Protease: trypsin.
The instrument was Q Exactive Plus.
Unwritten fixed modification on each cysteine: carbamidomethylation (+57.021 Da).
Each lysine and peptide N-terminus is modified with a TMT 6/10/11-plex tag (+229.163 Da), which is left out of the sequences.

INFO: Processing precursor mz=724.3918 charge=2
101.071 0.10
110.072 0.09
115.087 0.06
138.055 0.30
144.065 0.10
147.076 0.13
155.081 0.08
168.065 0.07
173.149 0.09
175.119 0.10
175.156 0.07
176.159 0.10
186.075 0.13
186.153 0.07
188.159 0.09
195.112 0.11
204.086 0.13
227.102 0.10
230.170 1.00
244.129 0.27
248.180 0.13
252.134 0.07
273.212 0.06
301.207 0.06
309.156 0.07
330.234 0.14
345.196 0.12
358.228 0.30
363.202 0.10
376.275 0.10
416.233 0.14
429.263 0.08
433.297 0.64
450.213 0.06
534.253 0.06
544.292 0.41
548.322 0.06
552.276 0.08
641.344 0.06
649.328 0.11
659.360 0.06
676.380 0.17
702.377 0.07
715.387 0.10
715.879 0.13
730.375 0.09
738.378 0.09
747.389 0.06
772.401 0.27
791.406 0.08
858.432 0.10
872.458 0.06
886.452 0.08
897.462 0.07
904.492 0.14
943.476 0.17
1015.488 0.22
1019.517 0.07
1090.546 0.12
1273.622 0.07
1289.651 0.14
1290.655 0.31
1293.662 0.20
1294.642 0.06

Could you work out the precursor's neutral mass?
By the relation M = (m/z − 1.00728) × 2, M is 1446.769 Da.

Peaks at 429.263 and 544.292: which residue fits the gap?
The difference is 115.029, which corresponds to aspartate (D), residue mass 115.027.

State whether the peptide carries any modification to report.
No modification to report.

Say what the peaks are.
376.275 y1, 433.297 y2, 548.322 y3, 676.380 y4, 791.406 y5, 904.492 y6, 1019.517 y7, 1090.546 y8, 358.228 b1, 429.263 b2, 544.292 b3, 772.401 b5, 1015.488 b7, 659.360 y4-NH3, 330.234 a1, 715.387 precursor-H2O²⁺, 715.879 precursor-NH3²⁺, 101.071 immonium Q, 230.170 cleaved tag

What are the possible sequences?
QADLDQDGK
Conf.: 0.99
Other possibilities: n/a

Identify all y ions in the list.
y1, y2, y3, y4, y5, y6, y7 and y8.

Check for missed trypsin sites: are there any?
Missed sites: 0.

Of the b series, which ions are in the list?
b1, b2, b3, b5 and b7.

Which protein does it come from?
Calmodulin like 5 (CALML5, A0A9L0RU14), residues 181 to 189.